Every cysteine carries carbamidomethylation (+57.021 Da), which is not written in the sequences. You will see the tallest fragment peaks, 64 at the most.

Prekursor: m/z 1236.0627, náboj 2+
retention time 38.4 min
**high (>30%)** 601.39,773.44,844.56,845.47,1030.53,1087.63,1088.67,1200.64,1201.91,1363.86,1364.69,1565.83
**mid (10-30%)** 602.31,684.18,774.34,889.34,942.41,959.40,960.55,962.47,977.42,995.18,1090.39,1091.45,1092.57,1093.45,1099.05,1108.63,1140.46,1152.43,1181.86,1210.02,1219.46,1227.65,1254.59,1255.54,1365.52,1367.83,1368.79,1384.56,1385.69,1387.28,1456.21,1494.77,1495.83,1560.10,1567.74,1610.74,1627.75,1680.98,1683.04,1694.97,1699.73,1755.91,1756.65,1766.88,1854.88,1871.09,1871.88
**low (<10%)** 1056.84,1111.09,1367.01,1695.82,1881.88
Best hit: QFSIDDAEAMYLGWAGDPEVTR
Probability correct: 0.99
Other possibilities: -
Error: -0.1 ppm
Bonds covered: 11 of 21
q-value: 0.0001
Residues the ladder does not order: Q1-A7, P18-R22
Fragment assignments: 601.39 [y5] | 773.44 [y7] | 844.56 [y8] | 1030.53 [y9] | 1087.63 [y10] | 1200.64 [y11] | 1363.86 [y12] | 1494.77 [y13] | 1565.83 [y14] | 1694.97 [y15] | 977.42 [b9] | 1108.63 [b10] | 1384.56 [b12] | 1627.75 [b14] | 1755.91 [b16] | 889.34 [b8-NH3] | 959.40 [b9-H2O] | 960.55 [b9-NH3] | 1091.45 [b10-NH3] | 1254.59 [b11-NH3] | 1610.74 [b14-NH3] | 602.31 [y5 M+1] | 774.34 [y7 M+1] | 845.47 [y8 M+1] | 1088.67 [y10 M+1] | 1255.54 [b11-NH3 M+1] | 1385.69 [b12 M+1] | 1495.83 [y13 M+1] | 1695.82 [y15 M+1]

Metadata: The sample is from Eubacterium limosum. Sample conditions: strain: ATCC 8486; genome: CP019962.1; material: cells; treatment: gamma-butyrobetaine as growth substrate; dose: 50 mM; medium: defined anaerobic low salt medium. For digestion, trypsin was used. The instrument in this experiment was Orbitrap Fusion. MS2 resolution: low (0.5 m/z tolerance).